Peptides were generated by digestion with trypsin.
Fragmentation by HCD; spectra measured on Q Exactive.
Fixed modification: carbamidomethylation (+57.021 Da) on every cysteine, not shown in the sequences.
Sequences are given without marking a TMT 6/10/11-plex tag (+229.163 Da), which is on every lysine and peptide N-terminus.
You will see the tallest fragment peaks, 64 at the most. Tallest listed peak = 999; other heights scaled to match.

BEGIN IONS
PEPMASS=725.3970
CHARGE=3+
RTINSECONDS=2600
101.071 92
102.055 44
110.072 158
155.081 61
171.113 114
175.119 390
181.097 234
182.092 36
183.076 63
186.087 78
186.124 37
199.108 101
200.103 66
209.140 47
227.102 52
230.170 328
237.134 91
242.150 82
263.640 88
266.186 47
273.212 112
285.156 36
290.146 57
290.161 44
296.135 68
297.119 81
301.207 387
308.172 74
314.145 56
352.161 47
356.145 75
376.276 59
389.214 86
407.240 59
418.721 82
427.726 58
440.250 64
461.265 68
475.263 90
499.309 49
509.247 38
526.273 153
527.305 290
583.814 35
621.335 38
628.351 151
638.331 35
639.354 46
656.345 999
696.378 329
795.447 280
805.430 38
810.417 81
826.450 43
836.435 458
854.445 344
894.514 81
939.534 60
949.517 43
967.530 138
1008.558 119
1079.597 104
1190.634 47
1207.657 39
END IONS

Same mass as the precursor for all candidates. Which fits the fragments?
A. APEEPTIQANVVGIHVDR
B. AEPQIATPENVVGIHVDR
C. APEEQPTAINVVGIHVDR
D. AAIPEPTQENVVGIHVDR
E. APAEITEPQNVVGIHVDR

Option: A; peptide: APEEPTIQANVVGIHVDR. How many b and y ions match? 17 for A, 12 for B, 13 for C, 11 for D and 11 for E.

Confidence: 0.99
Interpreted peaks:
m/z 101.071: imm(Q)
m/z 102.055: imm(E)
m/z 110.072: imm(H)
m/z 171.113: GI internal
m/z 175.119: y1
m/z 181.097: PT-H2O internal
m/z 186.087: AN internal
m/z 199.108: PT internal
m/z 200.103: QA internal
m/z 209.140: HV-CO internal
m/z 227.102: PE internal
m/z 230.170: intact tag
m/z 237.134: HV internal
m/z 242.150: IQ internal
m/z 263.640: y4²⁺
m/z 273.212: a1
m/z 285.156: ANV internal
m/z 290.146: y2
m/z 301.207: b1
m/z 308.172: GIH internal
m/z 314.145: QAN internal
m/z 352.161: HVD internal
m/z 356.145: PEE internal
m/z 389.214: y3
m/z 407.240: VGIH internal
m/z 440.250: PTIQ internal
m/z 499.309: a3
m/z 509.247: y4-NH3
m/z 526.273: y4
m/z 527.305: b3
m/z 628.351: a4
m/z 638.331: b4-H2O
m/z 639.354: y5
m/z 656.345: b4
m/z 696.378: y6
m/z 795.447: y7
m/z 826.450: a6
m/z 836.435: b6-H2O
m/z 854.445: b6
m/z 894.514: y8
m/z 939.534: a7
m/z 949.517: b7-H2O
m/z 967.530: b7
m/z 1008.558: y9
m/z 1079.597: y10
m/z 1190.634: y11-NH3
m/z 1207.657: y11